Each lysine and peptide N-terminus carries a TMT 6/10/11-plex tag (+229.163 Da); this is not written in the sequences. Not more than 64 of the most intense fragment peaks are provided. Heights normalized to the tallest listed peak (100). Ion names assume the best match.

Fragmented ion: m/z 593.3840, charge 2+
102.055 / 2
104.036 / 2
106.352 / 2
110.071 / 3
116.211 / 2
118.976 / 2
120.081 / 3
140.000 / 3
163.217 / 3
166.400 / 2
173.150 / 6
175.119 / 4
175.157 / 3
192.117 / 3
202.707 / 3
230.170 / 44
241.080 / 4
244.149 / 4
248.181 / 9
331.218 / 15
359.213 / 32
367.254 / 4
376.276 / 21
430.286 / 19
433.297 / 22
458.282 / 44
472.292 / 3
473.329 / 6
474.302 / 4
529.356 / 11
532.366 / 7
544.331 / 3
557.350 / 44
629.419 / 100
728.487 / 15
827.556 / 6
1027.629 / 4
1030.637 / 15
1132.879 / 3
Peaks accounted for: 376.28 (y1), 433.30 (y2), 532.37 (y3), 629.42 (y4), 728.49 (y5), 827.56 (y6), 359.21 (b1), 458.28 (b2), 557.35 (b3), 331.22 (a1), 430.29 (a2), 529.36 (a3), 102.06 (imm. E), 230.17 (cleaved tag)
Peptide: EVVPVGK
Estimated probability: 0.99
Elemental formula: C49[13C]8H98N10[15N]2O14
Monoisotopic mass: 1184.7535 Da
Share of listed intensity explained: 79%
Cleavages seen: 6 of 6
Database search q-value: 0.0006
Taxon: Canis lupus
Order not fixed by the main ion series: none

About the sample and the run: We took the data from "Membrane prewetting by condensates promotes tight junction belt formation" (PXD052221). The sample comes from Canis lupus familiaris. Sample conditions: strain: MDCK-II. Enzyme used for proteolysis: trypsin. Spectra from Orbitrap Fusion Lumos.